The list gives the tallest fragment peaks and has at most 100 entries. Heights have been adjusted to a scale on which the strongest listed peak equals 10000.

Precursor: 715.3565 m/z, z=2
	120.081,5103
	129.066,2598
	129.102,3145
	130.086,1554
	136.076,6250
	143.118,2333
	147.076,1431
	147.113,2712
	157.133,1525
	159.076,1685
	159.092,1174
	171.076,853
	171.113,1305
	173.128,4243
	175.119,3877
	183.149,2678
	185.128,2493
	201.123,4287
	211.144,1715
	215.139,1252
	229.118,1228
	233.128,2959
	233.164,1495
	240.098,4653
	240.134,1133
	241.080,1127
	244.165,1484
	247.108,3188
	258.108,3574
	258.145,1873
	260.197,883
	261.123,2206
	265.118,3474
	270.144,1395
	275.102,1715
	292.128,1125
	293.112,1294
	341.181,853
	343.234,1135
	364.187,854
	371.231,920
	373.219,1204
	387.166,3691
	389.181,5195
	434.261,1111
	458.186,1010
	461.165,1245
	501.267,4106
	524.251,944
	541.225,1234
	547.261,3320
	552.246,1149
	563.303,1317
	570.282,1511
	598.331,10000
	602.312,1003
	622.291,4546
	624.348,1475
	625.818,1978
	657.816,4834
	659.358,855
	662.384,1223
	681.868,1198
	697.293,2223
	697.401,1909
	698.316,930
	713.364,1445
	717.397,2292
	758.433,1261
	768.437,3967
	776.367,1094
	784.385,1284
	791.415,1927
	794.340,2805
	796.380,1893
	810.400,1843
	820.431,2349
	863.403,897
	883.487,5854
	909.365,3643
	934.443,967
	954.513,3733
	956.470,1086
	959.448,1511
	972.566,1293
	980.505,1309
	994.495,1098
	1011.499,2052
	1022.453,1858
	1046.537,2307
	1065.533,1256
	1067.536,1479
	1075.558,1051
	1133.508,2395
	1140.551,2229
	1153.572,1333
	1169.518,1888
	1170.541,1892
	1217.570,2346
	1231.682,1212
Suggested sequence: TGTSEWAVPQPTR
ID confidence: 0.90
Modified residues: none | Precursor mass error: -0.9 ppm | Explained intensity: 14% | Bond coverage: 7 of 12 | Source protein: Intersectin-2 (ITSN2, Q9NZM3) | Observed mass: 1428.698 Da
Interpreted peaks:
| m/z | ion |
|---|---|
| 159.076 | b2 |
| 159.092 | imm. W |
| 175.119 | y1 |
| 373.219 | y3 |
| 458.186 | b5-H2O |
| 598.331 | y5 |
| 697.401 | y6 |
| 768.437 | y7 |
| 954.513 | y8 |
| 1153.572 | y10-NH3 |

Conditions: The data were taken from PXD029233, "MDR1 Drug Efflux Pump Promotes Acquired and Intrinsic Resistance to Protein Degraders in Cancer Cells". This sample is of Homo sapiens origin. Sample conditions: strain: SUM159; material: cancer cells; resistance: MZ1-resistant; extract: total proteome. Digestion enzyme: trypsin. Spectra were acquired by HCD fragmentation.